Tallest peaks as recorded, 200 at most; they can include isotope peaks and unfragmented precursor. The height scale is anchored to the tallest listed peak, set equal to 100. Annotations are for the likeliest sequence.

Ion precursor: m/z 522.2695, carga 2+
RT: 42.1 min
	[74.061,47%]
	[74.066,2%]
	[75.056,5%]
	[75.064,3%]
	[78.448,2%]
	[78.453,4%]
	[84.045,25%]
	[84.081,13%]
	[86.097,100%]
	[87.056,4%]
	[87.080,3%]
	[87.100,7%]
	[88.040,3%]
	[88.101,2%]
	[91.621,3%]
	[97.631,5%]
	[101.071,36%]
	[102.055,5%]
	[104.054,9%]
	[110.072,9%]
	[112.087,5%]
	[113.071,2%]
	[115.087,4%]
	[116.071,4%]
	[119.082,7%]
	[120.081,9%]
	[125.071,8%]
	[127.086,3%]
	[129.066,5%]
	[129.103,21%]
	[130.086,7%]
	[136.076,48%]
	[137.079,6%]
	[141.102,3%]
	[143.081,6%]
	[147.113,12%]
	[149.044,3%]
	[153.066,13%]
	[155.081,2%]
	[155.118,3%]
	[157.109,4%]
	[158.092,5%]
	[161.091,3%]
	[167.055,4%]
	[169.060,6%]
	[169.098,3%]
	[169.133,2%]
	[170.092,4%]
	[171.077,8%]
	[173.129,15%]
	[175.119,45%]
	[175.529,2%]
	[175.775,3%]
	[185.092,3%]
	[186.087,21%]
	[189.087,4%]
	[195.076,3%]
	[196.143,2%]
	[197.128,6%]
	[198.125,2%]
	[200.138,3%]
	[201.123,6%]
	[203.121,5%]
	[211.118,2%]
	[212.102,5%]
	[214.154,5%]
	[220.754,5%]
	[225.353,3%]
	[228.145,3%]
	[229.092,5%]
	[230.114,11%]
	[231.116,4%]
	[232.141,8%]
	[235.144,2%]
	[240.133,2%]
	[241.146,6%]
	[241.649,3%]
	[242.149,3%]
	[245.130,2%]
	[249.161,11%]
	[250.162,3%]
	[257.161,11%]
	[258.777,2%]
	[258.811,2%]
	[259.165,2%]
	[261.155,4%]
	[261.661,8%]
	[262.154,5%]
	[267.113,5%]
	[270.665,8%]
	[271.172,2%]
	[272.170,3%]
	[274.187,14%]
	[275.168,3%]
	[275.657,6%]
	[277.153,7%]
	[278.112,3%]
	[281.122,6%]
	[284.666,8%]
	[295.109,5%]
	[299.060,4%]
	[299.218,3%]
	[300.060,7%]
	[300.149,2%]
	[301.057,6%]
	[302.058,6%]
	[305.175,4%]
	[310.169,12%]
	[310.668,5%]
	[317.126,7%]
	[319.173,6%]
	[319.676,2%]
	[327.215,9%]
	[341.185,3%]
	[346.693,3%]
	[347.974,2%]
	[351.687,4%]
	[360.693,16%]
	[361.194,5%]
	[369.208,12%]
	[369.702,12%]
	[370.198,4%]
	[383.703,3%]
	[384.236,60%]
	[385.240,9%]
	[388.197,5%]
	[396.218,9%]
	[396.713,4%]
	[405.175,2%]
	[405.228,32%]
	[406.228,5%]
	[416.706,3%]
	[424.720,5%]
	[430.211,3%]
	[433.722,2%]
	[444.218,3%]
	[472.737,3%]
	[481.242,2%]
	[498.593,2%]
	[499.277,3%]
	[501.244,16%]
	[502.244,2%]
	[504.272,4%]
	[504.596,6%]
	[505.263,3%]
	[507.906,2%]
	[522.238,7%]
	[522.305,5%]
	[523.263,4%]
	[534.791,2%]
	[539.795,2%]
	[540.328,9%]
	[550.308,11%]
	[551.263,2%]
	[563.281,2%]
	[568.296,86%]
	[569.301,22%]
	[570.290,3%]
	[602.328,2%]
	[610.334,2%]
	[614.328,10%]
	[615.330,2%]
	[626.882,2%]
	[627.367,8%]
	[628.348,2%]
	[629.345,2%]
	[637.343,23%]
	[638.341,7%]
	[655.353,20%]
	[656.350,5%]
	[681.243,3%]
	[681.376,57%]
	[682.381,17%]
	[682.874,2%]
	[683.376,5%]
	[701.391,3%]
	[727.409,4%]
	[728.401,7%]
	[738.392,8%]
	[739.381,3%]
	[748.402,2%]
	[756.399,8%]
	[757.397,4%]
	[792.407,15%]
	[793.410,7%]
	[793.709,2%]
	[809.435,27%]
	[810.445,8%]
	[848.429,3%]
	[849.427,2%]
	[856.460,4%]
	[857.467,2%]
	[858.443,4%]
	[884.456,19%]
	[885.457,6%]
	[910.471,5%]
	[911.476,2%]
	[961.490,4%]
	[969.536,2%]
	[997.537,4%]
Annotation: immonium Q-NH3 = 84.045; immonium L/I = 86.097; immonium L/I isotope = 87.100; immonium D = 88.040; immonium Q = 101.071; immonium M = 104.054; immonium R-NH3 = 112.087; y1-H2O = 157.109; a2 = 158.092; b2-NH3 = 169.060; y1 = 175.119; b2 = 186.087; y2 = 232.141; b3 = 317.126; b4 = 430.211; y4 = 444.218; y5 = 501.244; y5 isotope = 502.244; y6 = 614.328; y6 isotope = 615.330; y7 = 727.409; y8 = 858.443
Possible identities:
1. GQMLIGPDGR [99%]
PTMs: none; Molecular formula: C43H74N14O14S; Calculated mass: 1042.5230 Da; Precursor mass error: +1.4 ppm; Explained intensity: 20%; Source protein: Apoptosis regulatory protein Siva (SIVA1, O15304); Organism: Homo sapiens; Observed mass: 1042.524 Da
Probably mixed in: RAVGPSSTQLYMVR, 3+, precursor 522.28. Ions: b2 = 228.145; y2 = 274.187; b3 = 327.215; b4 = 384.236; y3 = 405.228; y4 = 568.296; b7 = 655.353; y5 = 681.376; b8 = 756.399; y6 = 809.435; b9 = 884.456; b10 = 997.537

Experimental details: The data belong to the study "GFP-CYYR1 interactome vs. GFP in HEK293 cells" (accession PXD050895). Sample origin: Homo sapiens. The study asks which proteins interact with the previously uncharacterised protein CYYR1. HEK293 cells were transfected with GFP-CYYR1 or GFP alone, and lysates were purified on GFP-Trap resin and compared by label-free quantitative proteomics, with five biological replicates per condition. Recorded for this sample: strain: HEK293; material: cell lysate; extract: GFP-Trap affinity pull-down. The peptides result from digestion with trypsin. The instrument was Q Exactive HF-X, and the fragmentation method was HCD.